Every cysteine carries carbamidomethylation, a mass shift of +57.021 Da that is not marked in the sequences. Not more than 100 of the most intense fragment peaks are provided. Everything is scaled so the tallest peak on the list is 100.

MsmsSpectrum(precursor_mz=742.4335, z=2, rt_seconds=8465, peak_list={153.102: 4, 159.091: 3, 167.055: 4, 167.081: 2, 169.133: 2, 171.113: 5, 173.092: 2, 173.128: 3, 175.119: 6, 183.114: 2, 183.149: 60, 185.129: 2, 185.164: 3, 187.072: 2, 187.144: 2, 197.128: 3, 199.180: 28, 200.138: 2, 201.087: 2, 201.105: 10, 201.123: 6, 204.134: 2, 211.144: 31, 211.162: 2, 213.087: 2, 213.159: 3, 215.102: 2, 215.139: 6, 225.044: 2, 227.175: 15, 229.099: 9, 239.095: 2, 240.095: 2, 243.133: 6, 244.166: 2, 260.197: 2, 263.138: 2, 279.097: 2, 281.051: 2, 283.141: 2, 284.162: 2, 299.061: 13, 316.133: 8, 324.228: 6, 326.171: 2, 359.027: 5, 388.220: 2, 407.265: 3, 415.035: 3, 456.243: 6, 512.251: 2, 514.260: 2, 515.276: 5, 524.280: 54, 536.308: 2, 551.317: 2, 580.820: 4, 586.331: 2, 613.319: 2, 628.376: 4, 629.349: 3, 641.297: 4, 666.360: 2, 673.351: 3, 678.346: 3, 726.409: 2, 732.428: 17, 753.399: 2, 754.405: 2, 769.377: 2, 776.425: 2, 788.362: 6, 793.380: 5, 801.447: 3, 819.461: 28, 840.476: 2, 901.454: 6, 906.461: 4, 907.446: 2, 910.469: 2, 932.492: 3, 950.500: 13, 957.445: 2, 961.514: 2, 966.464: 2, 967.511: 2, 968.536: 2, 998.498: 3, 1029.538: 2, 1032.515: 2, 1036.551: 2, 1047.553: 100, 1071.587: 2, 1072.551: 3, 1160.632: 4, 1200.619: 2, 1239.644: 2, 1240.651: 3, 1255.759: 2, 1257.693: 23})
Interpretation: LIPLPMSPVEFLK
Confidence: firm, 99%
Calculated mass: 1482.8520 Da | Precursor error: +0.3 ppm | Share of listed intensity explained: 70% | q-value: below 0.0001 | Protein match: Coproporphyrinogen III oxidase (hemG, O67814) | Protein positions: 94-106 | Measured neutral mass: 1482.852 Da
Ion assignments:
169.133  internal PV-CO
183.149  internal IP-CO
197.128  internal PV
199.180  a2
201.105  internal PM-CO
211.144  internal IP
227.175  b2
229.099  internal PM
260.197  y2
284.162  internal SPV
316.133  internal PMS
324.228  b3
326.171  internal PVE
407.265  y3
512.251  internal PMSPV
515.276  y9-H2O^2+
524.280  y9^2+
536.308  y4
580.820  y10^2+
629.349  y11^2+
641.297  internal PMSPVE
732.428  y6
801.447  y7-H2O
819.461  y7
932.492  y8-H2O
950.500  y8
1029.538  y9-H2O
1047.553  y9
1160.632  y10
1257.693  y11

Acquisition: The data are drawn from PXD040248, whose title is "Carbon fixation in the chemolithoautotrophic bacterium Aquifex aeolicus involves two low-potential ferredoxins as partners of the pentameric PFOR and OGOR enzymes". The origin of the sample is Aquifex aeolicus. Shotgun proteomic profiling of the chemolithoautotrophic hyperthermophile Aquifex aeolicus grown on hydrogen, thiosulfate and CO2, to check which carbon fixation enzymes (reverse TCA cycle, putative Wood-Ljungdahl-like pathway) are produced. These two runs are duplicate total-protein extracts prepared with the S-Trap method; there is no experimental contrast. Experimental condition: strain: VF5; material: cells; medium: SME mineral medium with thiosulfate under H2/CO2; time: late exponential phase; extract: total protein extract (5% SDS), S-Trap digestion. The proteins had been digested by trypsin. Fragmentation: HCD; instrument: Q Exactive.